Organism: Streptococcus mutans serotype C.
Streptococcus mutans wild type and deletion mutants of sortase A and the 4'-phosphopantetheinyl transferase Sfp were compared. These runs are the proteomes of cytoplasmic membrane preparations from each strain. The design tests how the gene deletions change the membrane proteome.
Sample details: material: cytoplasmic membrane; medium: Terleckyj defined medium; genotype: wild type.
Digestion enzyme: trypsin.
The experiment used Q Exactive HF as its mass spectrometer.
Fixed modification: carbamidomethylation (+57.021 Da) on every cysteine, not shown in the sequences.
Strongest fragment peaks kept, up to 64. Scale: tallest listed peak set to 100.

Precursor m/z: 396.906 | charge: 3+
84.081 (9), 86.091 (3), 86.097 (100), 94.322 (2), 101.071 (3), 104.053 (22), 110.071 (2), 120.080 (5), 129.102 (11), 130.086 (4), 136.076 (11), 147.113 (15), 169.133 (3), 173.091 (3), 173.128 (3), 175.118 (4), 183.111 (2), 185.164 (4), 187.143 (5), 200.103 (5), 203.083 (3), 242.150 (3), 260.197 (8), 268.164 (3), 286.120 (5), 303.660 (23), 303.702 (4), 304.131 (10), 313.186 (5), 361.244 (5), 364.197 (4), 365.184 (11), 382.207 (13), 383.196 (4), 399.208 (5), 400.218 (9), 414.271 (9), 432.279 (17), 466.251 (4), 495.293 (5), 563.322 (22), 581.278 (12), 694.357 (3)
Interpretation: QALSLLMATIK (0.99)
Monoisotopic mass: 1187.6948 Da; Intensity explained: 71%; Bonds covered: 8 of 10; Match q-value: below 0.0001; Residues whose order the peaks leave open: Q1-A2
What each peak is: 147.113: y1, 260.197: y2, 361.244: y3, 432.279: y4, 563.322: y5, 200.103: b2, 313.186: b3, 400.218: b4, 129.102: y1-H2O, 130.086: y1-NH3, 414.271: y4-H2O, 382.207: b4-H2O, 383.196: b4-NH3, 495.293: b5-H2O, 101.071: a1, 173.091: int. AT, 203.083: int. MA, 286.120: int. MAT-H2O, 304.131: int. MAT, 84.081: imm(K-NH3), 86.097: imm(L/I), 104.053: imm(M)